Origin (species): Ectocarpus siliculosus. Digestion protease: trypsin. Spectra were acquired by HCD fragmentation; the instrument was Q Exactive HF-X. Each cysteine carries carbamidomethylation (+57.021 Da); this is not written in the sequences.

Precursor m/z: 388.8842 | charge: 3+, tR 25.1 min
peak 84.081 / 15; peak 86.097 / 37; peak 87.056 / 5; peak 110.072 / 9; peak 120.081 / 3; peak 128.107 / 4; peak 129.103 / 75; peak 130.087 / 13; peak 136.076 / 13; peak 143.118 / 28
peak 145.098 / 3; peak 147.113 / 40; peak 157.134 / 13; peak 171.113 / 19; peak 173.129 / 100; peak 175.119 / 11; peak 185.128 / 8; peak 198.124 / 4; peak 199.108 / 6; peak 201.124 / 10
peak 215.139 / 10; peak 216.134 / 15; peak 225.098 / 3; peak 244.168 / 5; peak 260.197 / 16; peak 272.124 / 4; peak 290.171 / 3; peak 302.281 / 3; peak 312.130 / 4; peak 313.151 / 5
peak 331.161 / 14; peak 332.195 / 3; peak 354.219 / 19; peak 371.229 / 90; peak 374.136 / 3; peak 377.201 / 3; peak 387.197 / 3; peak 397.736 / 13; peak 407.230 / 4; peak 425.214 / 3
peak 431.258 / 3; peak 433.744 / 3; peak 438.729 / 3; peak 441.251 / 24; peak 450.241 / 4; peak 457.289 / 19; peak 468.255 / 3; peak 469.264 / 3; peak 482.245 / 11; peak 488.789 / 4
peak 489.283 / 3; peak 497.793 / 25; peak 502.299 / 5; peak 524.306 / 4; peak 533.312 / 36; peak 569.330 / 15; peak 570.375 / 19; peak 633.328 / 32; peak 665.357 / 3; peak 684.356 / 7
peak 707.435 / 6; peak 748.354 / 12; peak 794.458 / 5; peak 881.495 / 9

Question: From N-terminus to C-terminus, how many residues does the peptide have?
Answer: It contains 11 residues.

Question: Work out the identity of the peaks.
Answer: y1 +K = 147.113, y3 +NA = 332.195, y4 +V = 431.258, y4^2 = 216.134, y5 +A = 502.299, y6 +Y = 665.357, b4 = 387.197, y1-H2O = 129.103, y1-NH3 = 130.087, y2-NH3 = 201.124, K-NH3 immonium = 84.081, L/I immonium = 86.097, N immonium = 87.056, Y immonium = 136.076

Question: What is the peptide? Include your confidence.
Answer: KGNSLYAVNAK
Probability correct: 99%
Probably mixed in: VALSSHLGRPK/3 at m/z 388.90, with b2 = 171.113, y2 = 244.168, b4 = 371.229, y4 = 457.289, y5 = 570.375, y6 = 707.435, y7 = 794.458, y8 = 881.495